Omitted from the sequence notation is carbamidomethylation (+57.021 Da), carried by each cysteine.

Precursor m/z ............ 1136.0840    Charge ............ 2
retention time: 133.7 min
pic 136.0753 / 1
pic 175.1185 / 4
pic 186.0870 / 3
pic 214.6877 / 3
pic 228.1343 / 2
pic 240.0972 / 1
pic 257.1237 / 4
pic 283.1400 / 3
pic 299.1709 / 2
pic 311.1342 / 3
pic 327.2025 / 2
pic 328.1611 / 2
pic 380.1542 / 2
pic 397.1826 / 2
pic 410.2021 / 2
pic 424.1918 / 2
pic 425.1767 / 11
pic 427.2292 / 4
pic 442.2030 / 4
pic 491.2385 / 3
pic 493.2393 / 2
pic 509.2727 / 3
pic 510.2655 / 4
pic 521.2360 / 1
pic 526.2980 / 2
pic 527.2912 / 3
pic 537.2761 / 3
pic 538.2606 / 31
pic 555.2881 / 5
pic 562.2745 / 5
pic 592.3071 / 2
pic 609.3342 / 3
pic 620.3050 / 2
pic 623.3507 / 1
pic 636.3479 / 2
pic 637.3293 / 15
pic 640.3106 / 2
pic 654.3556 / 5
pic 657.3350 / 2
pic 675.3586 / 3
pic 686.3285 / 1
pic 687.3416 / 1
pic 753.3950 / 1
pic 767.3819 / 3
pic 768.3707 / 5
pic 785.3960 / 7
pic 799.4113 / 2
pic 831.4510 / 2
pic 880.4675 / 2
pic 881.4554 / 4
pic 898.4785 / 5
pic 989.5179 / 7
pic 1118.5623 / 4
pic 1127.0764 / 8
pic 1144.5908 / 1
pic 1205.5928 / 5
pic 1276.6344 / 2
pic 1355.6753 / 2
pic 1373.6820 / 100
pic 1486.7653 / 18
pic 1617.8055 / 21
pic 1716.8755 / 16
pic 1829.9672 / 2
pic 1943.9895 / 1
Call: QGAANIVMLPASDGTGIIAGGAMR
Est. probability: 99%
Modified residues: none; Chemical formula: C95H163N29O31S2; Calculated mass: 2270.1511 Da; Precursor mass error: +1.0 ppm; Bonds covered: 15 of 23; Residues whose order the peaks leave open: Q1-G2, D13-I17, G20-M23
Assigned peaks:
pic 136.0753 / 1 (?)
pic 175.1185 / 4 (y1)
pic 186.0870 / 3 (b2)
pic 214.6877 / 3 (?)
pic 228.1343 / 2 (internal NI)
pic 240.0972 / 1 (b3-NH3)
pic 257.1237 / 4 (b3)
pic 283.1400 / 3 (?)
pic 299.1709 / 2 (internal ANI)
pic 311.1342 / 3 (b4-NH3)
pic 327.2025 / 2 (internal NIV)
pic 328.1611 / 2 (b4)
pic 380.1542 / 2 (?)
pic 397.1826 / 2 (?)
pic 410.2021 / 2 (?)
pic 424.1918 / 2 (b5-H2O)
pic 425.1767 / 11 (b5-NH3)
pic 427.2292 / 4 (?)
pic 442.2030 / 4 (b5)
pic 491.2385 / 3 (y5)
pic 493.2393 / 2 (?)
pic 509.2727 / 3 (?)
pic 510.2655 / 4 (?)
pic 521.2360 / 1 (?)
pic 526.2980 / 2 (?)
pic 527.2912 / 3 (a6)
pic 537.2761 / 3 (b6-H2O)
pic 538.2606 / 31 (b6-NH3)
pic 555.2881 / 5 (b6)
pic 562.2745 / 5 (y6)
pic 592.3071 / 2 (?)
pic 609.3342 / 3 (?)
pic 620.3050 / 2 (?)
pic 623.3507 / 1 (?)
pic 636.3479 / 2 (b7-H2O)
pic 637.3293 / 15 (b7-NH3)
pic 640.3106 / 2 (?)
pic 654.3556 / 5 (b7)
pic 657.3350 / 2 (?)
pic 675.3586 / 3 (y7)
pic 686.3285 / 1 (?)
pic 687.3416 / 1 (y15++)
pic 753.3950 / 1 (?)
pic 767.3819 / 3 (b8-H2O)
pic 768.3707 / 5 (b8-NH3)
pic 785.3960 / 7 (b8)
pic 799.4113 / 2 (?)
pic 831.4510 / 2 (?)
pic 880.4675 / 2 (b9-H2O)
pic 881.4554 / 4 (b9-NH3)
pic 898.4785 / 5 (b9)
pic 989.5179 / 7 (?)
pic 1118.5623 / 4 (y12)
pic 1127.0764 / 8 (prec-H2O++)
pic 1144.5908 / 1 (?)
pic 1205.5928 / 5 (y13)
pic 1276.6344 / 2 (y14)
pic 1355.6753 / 2 (y15-H2O)
pic 1373.6820 / 100 (y15)
pic 1486.7653 / 18 (y16)
pic 1617.8055 / 21 (y17)
pic 1716.8755 / 16 (y18)
pic 1829.9672 / 2 (y19)
pic 1943.9895 / 1 (y20)

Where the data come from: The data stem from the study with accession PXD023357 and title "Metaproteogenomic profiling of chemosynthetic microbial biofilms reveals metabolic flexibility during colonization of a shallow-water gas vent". Recorded for this sample: organism: microbial mat metagenome (Epsilon- and Gammaproteobacteria); material: filamentous microbial biofilm; setting: shallow-water marine gas vent, about 3 m depth; extract: total protein, Laemmli buffer and urea, in-gel trypsin digest; method: label-free nanoLC-MS/MS, C18, Q Exactive HF, data-dependent acquisition. Digestion protease: trypsin.